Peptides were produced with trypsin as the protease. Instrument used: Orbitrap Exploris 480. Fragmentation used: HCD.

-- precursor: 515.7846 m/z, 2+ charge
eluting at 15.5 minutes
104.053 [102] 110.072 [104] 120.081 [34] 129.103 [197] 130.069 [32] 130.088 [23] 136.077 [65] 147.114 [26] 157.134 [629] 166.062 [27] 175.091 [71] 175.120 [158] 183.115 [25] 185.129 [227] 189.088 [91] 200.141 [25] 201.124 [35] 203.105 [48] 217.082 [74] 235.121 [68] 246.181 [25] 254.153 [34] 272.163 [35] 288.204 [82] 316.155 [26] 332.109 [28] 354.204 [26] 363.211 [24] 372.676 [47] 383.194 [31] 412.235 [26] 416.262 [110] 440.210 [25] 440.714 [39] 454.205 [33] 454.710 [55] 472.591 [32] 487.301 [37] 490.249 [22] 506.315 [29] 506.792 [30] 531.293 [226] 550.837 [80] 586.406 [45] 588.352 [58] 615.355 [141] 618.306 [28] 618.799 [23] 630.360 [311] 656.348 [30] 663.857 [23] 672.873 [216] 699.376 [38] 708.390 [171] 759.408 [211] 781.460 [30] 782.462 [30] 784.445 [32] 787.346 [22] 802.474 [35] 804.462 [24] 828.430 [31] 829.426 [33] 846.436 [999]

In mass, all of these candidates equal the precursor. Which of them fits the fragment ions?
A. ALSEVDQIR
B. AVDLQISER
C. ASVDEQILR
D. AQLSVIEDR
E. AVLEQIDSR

Final answer: A, ALSEVDQIR. b and y ion matches: 9 for A, 1 for B, 2 for C, 1 for D and 1 for E.

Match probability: 99%
Peak assignments: {"157.134": "a2", "175.120": "y1", "183.115": "int. LS-H2O", "185.129": "b2", "189.088": "int. SE-CO", "201.124": "int. LS", "217.082": "int. SE", "254.153": "b3-H2O", "272.163": "b3", "288.204": "y2", "383.194": "b4-H2O", "416.262": "y3", "531.293": "y4", "630.360": "y5", "759.408": "y6", "828.430": "y7-H2O", "829.426": "y7-H2O isotope", "846.436": "y7"}